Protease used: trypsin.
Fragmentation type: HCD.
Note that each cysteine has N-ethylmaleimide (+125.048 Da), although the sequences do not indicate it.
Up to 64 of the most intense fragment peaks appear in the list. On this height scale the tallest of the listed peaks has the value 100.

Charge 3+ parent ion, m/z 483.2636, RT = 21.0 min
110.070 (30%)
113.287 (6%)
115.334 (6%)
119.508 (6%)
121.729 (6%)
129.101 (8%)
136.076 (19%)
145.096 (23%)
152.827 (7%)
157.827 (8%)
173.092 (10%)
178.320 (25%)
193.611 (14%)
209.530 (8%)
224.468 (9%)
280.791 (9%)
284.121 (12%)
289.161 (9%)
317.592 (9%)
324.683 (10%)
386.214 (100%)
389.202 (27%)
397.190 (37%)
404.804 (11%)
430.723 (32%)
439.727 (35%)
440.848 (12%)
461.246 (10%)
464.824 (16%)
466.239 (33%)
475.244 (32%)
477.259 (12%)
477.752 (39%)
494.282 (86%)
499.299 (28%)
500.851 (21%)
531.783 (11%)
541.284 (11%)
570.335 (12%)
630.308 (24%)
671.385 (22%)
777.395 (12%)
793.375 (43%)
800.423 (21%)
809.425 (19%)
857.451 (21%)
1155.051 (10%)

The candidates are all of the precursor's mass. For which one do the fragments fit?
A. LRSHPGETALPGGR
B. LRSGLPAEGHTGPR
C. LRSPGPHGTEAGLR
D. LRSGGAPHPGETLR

A fits best.

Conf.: confident, 99%
Explained peaks:
y3	289.161
y4	386.214
y4²⁺	193.611
y5	499.299
y6	570.335
y7	671.385
y8	800.423
y9	857.451
y10²⁺	477.752
b4	494.282
b6²⁺	324.683
b7	777.395
b7²⁺	389.202
b8²⁺	439.727
b9²⁺	475.244
b10²⁺	531.783
b8-H2O²⁺	430.723
b9-H2O²⁺	466.239
parent-H2O³⁺	477.259
int(TA-CO)	145.096
int(TA)	173.092
int(PGE)	284.121
imm H	110.070